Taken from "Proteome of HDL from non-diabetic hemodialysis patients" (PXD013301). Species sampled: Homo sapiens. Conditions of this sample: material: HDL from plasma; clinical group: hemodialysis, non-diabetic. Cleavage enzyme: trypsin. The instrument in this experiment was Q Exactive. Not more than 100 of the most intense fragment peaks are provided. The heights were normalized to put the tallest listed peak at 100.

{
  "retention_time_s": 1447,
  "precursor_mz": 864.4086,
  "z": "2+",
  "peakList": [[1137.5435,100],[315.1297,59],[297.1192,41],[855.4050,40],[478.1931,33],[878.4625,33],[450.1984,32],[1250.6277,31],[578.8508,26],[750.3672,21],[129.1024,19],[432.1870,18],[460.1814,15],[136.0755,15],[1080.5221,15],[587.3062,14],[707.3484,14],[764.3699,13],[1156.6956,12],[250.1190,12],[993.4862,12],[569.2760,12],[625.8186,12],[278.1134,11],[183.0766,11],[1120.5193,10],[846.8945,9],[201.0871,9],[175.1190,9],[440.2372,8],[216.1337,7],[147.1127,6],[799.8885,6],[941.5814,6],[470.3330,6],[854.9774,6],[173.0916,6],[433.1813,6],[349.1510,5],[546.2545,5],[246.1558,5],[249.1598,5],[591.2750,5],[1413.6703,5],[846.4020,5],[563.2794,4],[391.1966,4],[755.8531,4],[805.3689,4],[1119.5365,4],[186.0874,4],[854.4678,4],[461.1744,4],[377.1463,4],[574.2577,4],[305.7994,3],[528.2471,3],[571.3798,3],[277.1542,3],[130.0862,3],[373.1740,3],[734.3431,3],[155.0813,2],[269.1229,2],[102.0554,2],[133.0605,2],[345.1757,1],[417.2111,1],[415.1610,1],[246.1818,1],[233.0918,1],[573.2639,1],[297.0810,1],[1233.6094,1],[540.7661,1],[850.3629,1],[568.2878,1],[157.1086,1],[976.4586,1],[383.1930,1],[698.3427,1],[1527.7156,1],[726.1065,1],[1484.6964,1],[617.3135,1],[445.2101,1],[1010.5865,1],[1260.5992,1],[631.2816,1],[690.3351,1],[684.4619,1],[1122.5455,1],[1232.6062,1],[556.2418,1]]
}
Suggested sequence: EANYIGSDKYFH(cam)AR (very likely, 90%)
Chemical formula: C77H110N22O24; Calculated mass: 1726.8063 Da; Share of listed intensity explained: 77%; Bonds covered: 13 of 13; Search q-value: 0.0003; Precursor neutral mass: 1726.803 Da
Interpreted peaks: 175.1190 -> y1; 246.1558 -> y2; 440.2372 -> y3; 587.3062 -> y4; 750.3672 -> y5; 878.4625 -> y6; 993.4862 -> y7; 1080.5221 -> y8; 540.7661 -> y8(2+); 1137.5435 -> y9; 569.2760 -> y9(2+); 1250.6277 -> y10; 625.8186 -> y10(2+); 707.3484 -> y11(2+); 764.3699 -> y12(2+); 799.8885 -> y13(2+); 201.0871 -> b2; 315.1297 -> b3; 478.1931 -> b4; 591.2750 -> b5; 850.3629 -> b8; 157.1086 -> y1-H2O; 976.4586 -> y7-NH3; 1119.5365 -> y9-H2O; 1120.5193 -> y9-NH3; 1232.6062 -> y10-H2O; 1233.6094 -> y10-NH3; 698.3427 -> y11-H2O(2+); 755.8531 -> y12-NH3(2+); 183.0766 -> b2-H2O; 297.1192 -> b3-H2O; 460.1814 -> b4-H2O; 573.2639 -> b5-H2O; 102.0554 -> a1; 173.0916 -> a2; 450.1984 -> a4; 563.2794 -> a5; 855.4050 -> prec-H2O(2+); 186.0874 -> internal AN; 249.1598 -> internal YI-CO; 250.1190 -> internal NY-CO; 277.1542 -> internal YI; 278.1134 -> internal NY; 349.1510 -> internal ANY; 373.1740 -> internal IGSD; 391.1966 -> internal NYI; 136.0755 -> Y immonium